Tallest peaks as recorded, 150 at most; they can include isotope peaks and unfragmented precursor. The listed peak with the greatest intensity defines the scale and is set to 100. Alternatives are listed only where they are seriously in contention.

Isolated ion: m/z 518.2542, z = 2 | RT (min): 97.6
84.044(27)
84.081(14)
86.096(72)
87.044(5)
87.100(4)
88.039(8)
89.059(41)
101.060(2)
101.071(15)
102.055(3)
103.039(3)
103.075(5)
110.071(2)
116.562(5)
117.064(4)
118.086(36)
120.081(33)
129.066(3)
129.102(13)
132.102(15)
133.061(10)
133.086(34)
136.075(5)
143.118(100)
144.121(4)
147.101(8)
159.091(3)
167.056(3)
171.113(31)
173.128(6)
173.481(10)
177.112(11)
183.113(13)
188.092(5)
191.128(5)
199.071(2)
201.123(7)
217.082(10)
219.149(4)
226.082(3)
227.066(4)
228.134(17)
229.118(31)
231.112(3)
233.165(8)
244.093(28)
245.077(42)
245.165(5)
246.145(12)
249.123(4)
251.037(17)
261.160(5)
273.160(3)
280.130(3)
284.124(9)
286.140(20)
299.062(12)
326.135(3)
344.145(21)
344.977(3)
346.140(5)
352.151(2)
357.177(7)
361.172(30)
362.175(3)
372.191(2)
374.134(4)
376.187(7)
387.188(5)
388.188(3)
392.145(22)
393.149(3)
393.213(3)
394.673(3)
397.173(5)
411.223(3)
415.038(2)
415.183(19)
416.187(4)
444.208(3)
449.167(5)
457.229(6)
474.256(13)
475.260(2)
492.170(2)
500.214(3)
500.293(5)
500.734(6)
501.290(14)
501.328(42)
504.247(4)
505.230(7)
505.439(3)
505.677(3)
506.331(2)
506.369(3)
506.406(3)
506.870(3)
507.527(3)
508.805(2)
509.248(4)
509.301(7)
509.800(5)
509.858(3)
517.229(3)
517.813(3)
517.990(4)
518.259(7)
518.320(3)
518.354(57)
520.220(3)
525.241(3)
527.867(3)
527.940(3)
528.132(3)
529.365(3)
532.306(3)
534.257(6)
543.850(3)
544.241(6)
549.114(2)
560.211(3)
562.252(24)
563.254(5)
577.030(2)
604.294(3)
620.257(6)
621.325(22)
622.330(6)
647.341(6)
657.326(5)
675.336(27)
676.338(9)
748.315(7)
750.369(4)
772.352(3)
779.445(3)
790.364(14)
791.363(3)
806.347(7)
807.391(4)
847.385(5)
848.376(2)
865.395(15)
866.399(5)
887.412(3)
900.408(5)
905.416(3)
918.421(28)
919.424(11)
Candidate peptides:
1. GIDEFLDQV, very strong
Chemical formula: C46H70N10O17
Theoretical neutral mass: 1034.4920 Da
Precursor error: +1.7 ppm
Explained intensity: 60%
Neutral mass: 1034.494 Da
Fragment annotation: immonium E-H2O (84.044), immonium L/I (86.096), immonium L/I+i (87.100), immonium D (88.039), immonium Q (101.071), immonium E (102.055), y1 (118.086), immonium F (120.081), a2 (143.118), a2+i (144.121), b2 (171.113), internal-DE-CO (217.082), internal-DE-H2O (227.066), y2-H2O (228.134), y2-NH3 (229.118), internal-FL-CO (233.165), internal-DQ (244.093), internal-DE (245.077), y2 (246.145), internal-FL (261.160), b3 (286.140), y3-NH3 (344.145), internal-LDQ (357.177), y3 (361.172), y3+i (362.175), internal-DEF-H2O (374.134), internal-FLD (376.187), a4 (387.188), internal-DEF (392.145), internal-DEF+i (393.149), b4-H2O (397.173), b4 (415.183), b4+i (416.187), y4-NH3 (457.229), y4 (474.256), y4+i (475.260), internal-FLDQ (504.247), internal-IDEF (505.230), precursor-H2O^2 (509.248), a5 (534.257), b5-H2O (544.241), b5 (562.252), b5+i (563.254), y5-NH3 (604.294), y5 (621.325), y5+i (622.330), a6 (647.341), b6-H2O (657.326), b6 (675.336), b6+i (676.338), y6 (750.369), b7-H2O (772.352), b7 (790.364), b7+i (791.363), y7-H2O (847.385), y7-NH3 (848.376), y7 (865.395), y7+i (866.399), b8-H2O (900.408), b8 (918.421), b8+i (919.424)

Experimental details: Organism of origin: Homo sapiens. Was there a digestion step? No, the peptides were measured without protease treatment. Fragmentation was carried out by HCD, with Orbitrap Fusion as the instrument.